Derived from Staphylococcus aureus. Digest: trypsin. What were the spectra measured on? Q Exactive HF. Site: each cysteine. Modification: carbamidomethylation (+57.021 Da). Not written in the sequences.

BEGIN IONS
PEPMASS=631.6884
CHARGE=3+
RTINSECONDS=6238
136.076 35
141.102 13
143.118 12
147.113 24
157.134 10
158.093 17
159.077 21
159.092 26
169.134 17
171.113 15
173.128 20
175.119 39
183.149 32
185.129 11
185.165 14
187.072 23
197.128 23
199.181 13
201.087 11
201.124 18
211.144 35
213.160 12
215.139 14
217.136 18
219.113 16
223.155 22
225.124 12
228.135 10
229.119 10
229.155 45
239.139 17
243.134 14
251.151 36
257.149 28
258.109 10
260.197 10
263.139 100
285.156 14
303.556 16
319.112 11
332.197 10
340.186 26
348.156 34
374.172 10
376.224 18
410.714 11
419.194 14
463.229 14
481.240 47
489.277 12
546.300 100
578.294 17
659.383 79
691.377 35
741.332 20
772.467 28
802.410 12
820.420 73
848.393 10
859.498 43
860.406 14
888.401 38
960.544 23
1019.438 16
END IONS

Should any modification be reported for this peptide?
No, nothing to report.

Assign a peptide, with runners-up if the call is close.
1. HITEPLELTSLLGNISR, firm

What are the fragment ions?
[(546.300, "y5+"), (659.383, "y6+"), (820.420, "b7+"), (481.240, "b4+"), (859.498, "y8+"), (175.119, "y1+"), (251.151, "b2+"), (691.377, "b6+"), (772.467, "y7+"), (340.186, "internal-EPL"), (960.544, "y9+"), (223.155, "a2+"), (158.093, "y1-NH3+"), (578.294, "b5+"), (285.156, "internal-LGN"), (463.229, "b4-H2O+"), (489.277, "y4+"), (802.410, "b7-H2O+"), (410.714, "b7++")]

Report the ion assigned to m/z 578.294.
m/z 578.294 corresponds to b5+, i.e. the first 5 residues (HITEP), charge 1+.